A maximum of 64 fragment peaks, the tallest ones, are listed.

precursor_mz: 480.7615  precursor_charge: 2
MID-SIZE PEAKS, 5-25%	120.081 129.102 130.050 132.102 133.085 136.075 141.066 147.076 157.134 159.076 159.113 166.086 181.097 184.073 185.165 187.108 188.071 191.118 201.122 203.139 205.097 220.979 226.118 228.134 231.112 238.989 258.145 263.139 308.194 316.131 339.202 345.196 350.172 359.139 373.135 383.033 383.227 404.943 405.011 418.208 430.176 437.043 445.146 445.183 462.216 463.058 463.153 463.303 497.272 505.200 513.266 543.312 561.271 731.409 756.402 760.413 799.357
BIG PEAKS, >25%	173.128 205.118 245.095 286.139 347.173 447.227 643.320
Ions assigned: 205.118 y2 +SV, 543.312 y5 +PQL, 347.173 b3 +FAQ, 418.208 b4 +A, 643.320 b6 +PQ, 756.402 b7 +L, 187.108 y2-H2O, 191.118 a2, 120.081 immonium F
Shortlist:
- FAQAPQLSV [fairly high, 95%]
Mods: none; Theoretical neutral mass: 959.5076 Da; Precursor mass error: +0.8 ppm; Explained intensity: 18%; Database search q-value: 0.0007; Observed mass: 959.508 Da; Order not fixed by the main ion series: F1-Q3, P5-Q6, S8-V9
Looks chimeric with: ADVINPM(+15.99)AL/2 at m/z 480.25, with 132.102 y1, 203.139 y2, 286.139 b3, 350.172 y3, 447.227 y4, 513.266 b5, 561.271 y5

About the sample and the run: Taxonomy: Homo sapiens. Conditions of this sample: strain: CAMA-1; material: cell line; health: breast adenocarcinoma (HR+); treatment: abemaciclib. Keep in mind that nobody digested this sample with a protease before measuring it. Instrument for these spectra: LTQ FT.